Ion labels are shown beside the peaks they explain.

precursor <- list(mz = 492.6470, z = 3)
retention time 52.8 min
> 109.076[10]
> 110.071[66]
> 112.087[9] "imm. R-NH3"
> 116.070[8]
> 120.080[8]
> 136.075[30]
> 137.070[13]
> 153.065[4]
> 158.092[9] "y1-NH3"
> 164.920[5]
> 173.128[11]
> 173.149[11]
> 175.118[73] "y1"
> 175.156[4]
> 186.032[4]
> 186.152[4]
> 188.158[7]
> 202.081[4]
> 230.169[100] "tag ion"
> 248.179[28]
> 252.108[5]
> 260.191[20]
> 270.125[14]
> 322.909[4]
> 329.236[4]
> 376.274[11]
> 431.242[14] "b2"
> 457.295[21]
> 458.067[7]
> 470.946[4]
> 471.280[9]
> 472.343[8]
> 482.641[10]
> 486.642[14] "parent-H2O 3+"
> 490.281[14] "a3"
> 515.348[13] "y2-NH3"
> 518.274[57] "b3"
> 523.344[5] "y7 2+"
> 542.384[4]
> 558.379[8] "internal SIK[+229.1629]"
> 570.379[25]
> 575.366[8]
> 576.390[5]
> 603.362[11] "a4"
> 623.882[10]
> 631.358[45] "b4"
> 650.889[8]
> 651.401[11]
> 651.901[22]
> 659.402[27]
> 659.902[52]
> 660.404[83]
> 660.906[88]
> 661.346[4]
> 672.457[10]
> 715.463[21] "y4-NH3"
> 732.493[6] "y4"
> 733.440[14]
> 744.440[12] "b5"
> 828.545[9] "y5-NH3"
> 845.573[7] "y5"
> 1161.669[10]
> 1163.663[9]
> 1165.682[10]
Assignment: [+229.1629]-SNSLISIK[+229.1629]R
How sure: near certain, 99%
Mass error: -3.1 ppm | Explained intensity: 37% | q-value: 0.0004 | Protein's organism: Mus musculus | Residues the ladder does not order: S1-N2, S6-K8

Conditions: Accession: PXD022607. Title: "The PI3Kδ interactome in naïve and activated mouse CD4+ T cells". In terms of species, the sample is from Mus musculus. Sample conditions: material: CD4+ T cell blasts; extract: streptavidin affinity purification; mixed: p110δ-AviTag vs control pull-down, unstimulated vs TCR-stimulated. The protease here was trypsin. Fragmentation was carried out by HCD, with Q Exactive Plus as the instrument.